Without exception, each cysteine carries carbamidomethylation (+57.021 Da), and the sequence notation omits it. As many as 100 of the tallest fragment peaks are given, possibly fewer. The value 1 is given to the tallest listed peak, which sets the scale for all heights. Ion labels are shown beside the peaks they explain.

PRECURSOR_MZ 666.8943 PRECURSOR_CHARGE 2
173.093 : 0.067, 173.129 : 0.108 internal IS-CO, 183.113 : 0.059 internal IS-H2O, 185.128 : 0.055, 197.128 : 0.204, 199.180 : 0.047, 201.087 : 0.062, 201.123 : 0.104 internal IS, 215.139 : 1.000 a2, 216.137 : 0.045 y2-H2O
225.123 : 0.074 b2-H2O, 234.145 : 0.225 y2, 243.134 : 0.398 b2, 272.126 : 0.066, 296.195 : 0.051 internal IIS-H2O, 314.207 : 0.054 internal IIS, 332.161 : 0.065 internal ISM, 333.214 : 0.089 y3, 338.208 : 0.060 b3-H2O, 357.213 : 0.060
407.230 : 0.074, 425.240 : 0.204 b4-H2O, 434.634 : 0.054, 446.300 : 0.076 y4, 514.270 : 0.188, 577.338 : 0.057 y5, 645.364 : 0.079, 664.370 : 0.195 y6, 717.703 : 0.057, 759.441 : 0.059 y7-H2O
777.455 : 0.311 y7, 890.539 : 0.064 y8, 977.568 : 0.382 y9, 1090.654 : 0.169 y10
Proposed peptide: EIISLISMLVSK 99%
Mods: none | Formula: C60H109N13O18S | Precursor mass error: +0.5 ppm | Intensity explained: 79% | Backbone bonds with an ion: 9 of 11 | Precursor neutral mass: 1331.774 Da | Residues whose order the peaks leave open: E1-I2, S11-K12

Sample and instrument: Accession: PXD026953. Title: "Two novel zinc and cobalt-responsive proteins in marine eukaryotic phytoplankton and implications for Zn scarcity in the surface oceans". Experimental condition: organism: Thalassiosira pseudonana; strain: CCMP1335; material: whole cells; treatment: cobalt added (no zinc); time: log phase; medium: EDTA-buffered trace metal seawater medium. The protease here was trypsin. Instrument: Q Exactive.